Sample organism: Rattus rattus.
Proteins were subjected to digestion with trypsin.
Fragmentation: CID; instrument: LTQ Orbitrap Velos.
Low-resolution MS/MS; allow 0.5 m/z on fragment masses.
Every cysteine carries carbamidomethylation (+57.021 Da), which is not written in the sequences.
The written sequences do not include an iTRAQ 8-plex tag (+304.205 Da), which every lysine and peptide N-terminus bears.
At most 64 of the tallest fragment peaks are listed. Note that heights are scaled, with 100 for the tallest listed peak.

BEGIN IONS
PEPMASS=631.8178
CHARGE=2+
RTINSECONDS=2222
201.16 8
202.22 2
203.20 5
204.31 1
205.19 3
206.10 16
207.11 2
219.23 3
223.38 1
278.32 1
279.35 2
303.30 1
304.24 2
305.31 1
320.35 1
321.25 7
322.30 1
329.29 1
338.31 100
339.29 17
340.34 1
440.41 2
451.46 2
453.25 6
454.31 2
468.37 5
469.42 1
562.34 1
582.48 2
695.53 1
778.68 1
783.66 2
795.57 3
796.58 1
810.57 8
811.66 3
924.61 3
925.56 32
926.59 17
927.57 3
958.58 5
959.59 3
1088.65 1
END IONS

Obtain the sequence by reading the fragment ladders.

From precursor m/z 631.8178 and charge 2+, the neutral mass comes to 1261.621 Da.

Start at 19.018 (water plus a proton) and follow the y series from the C-terminus:
y2 338.31: +319.29 = perhaps R + Y (order unknown)
y3 453.25: +114.94 = D
y? 795.57: +342.32 = perhaps R + W (order unknown)
Subtracting the last y ion from MH+: 467.06 = Y with the terminal +304.21

The b ladder begins at 1.007 (a proton) and is read from the N-terminus:
b1 468.37: +467.36 = Y with the terminal +304.21
b2 582.48: +114.11 = N
b4 810.57: +228.09 = perhaps D + L/I, or E + V, or M + P, or N + N (order unknown)
b5 925.56: +114.99 = D
b6 1088.65: +163.09 = Y
(MH+ - H2O) less the final b ion: 155.97 = R

Putting the steps together: YN<gap 228.09>DYR. This is not a full sequence.

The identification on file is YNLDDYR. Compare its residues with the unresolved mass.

LD accounts for the 228.09 gap (calc. 228.111).
Whole peptide: calculated 1261.625 Da, measured 1261.621.

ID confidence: 0.99
Annotation: 338.31 [y(2)+ +YR]; 453.25 [y(3)+ +D]; 795.57 [y(6)+ +NLD]; 468.37 [b(1)+ +Y]; 582.48 [b(2)+ +N]; 810.57 [b(4)+ +LD]; 925.56 [b(5)+ +D]; 1088.65 [b(6)+ +Y]; 321.25 [y(2)-NH3+]; 454.31 [y(3)+ iso1]; 469.42 [b(1)+ iso1]; 796.58 [y(6)+ iso1]; 811.66 [b(4)+ iso1]; 926.59 [b(5)+ iso1]